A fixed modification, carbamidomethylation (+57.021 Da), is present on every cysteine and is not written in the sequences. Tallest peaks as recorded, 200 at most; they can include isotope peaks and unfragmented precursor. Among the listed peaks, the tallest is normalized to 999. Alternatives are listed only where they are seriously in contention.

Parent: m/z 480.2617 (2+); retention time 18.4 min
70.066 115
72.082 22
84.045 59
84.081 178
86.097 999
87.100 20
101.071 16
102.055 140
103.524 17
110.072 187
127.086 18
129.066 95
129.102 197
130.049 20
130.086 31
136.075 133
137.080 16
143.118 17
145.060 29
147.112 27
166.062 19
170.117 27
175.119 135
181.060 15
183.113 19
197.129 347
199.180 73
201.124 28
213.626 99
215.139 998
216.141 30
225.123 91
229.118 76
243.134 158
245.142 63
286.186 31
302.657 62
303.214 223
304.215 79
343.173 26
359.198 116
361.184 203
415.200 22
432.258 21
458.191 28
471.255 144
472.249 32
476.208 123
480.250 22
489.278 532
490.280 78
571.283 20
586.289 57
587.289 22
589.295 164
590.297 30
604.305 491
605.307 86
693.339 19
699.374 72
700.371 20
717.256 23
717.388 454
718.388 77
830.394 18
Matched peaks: 86.097 is immonium L/I; 215.139 is a2; 489.278 is y4; 604.305 is y5; 717.388 is y6; 303.214 is y2; 129.102 is y1-H2O; 84.081 is immonium K-NH3; 243.134 is b2; 471.255 is parent-H2O 2+; 102.055 is a1; 359.198 is y6 2+; 225.123 is b2-H2O; 605.307 is y5 13C; 304.215 is y2 13C; 490.280 is y4 13C; 718.388 is y6 13C; 229.118 is int LD; 699.374 is y6-H2O; 245.142 is y4 2+; 302.657 is y5 2+; 84.045 is immonium E-H2O; 586.289 is y5-H2O; 472.249 is y4-NH3; 286.186 is y2-NH3; 130.086 is y1-NH3; 216.141 is a2 13C; 201.124 is int LD-CO; 147.112 is y1; 343.173 is int GER; 587.289 is y5-H2O 13C; 432.258 is y3; 700.371 is y6-H2O 13C; 87.100 is immonium L/I 13C
Candidate: EILDGERK
Chance of being right: 0.99
Mods: none
Chemical formula: C40H70N12O15
Monoisotopic mass: 958.5084 Da
Mass error: +0.5 ppm
Explained intensity: 73%
Bonds covered: 6 of 7
Protein match: Lipoxygenase domain-containing protein (DPMN_013206, A0A9D4S276)
Neutral mass: 958.509 Da

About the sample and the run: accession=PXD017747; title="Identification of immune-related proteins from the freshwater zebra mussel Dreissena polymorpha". Organism: Dreissena polymorpha. enzyme=trypsin. Instrument used: Q Exactive HF.